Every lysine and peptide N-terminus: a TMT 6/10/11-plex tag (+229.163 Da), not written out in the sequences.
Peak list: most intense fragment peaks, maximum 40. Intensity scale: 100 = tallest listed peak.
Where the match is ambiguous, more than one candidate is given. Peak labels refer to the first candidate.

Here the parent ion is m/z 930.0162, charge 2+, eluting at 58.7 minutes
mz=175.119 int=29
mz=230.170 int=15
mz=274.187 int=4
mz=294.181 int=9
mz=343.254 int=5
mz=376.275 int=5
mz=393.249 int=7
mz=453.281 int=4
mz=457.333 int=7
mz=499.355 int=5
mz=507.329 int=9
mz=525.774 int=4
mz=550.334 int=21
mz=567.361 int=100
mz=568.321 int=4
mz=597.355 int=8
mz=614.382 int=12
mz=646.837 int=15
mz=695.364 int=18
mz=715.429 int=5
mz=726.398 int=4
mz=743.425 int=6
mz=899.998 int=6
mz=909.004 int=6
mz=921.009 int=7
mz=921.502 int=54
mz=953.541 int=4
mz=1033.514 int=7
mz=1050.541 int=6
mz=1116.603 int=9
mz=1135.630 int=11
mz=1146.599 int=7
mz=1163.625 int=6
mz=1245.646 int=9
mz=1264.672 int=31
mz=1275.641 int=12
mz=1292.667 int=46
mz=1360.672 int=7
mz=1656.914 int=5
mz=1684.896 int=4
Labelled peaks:
* 175.119 = y(1) +R
* 274.187 = y(2) +V
* 567.361 = y(5) +PPV
* 953.541 = y(9)
* 1116.603 = y(10) +Y
* 1245.646 = y(11) +E
* 1360.672 = y(12) +D
* 343.254 = b(1) +L
* 499.355 = b(2) +R
* 614.382 = b(3) +D
* 743.425 = b(4) +E
* 1050.541 = b(7) +YSG
* 525.774 = b(7) 2+
* 1163.625 = b(8) +I
* 1292.667 = b(9) +E
* 646.837 = b(9) 2+
* 695.364 = b(10) 2+ +P
* 1684.896 = b(13) +PVV
* 453.281 = y(4)-NH3
* 550.334 = y(5)-NH3
* 597.355 = b(3)-NH3
* 726.398 = b(4)-NH3
* 1033.514 = b(7)-NH3
* 1146.599 = b(8)-NH3
* 1275.641 = b(9)-NH3
* 715.429 = a(4)
* 1135.630 = a(8)
* 1264.672 = a(9)
* 1656.914 = a(13)
* 921.009 = p-H2O 2+
* 921.502 = p-NH3 2+
* 294.181 = int PPV
* 393.249 = int PPVV
* 230.170 = tag ion
Best hit: LRDEYSGIEPPVVR
Confidence in the match: confident
Precursor error: +1.4 ppm
Bonds covered: 11 of 13
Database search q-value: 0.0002
From protein: Angiotensin-converting enzyme (Ance, Q10714)
Observed mass: 1858.018 Da
Residues the ladder does not order: S6-G7, P11-V12

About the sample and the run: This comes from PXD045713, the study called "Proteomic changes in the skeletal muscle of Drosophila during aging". Source species: Drosophila melanogaster. Sample conditions: run type: fraction series; strain: w1118; material: thorax (skeletal muscle), male; mixed conditions: age 1 week and 8 weeks; fraction: 12. The proteins underwent trypsin digestion. Note that the data were acquired on Orbitrap Fusion with HCD fragmentation.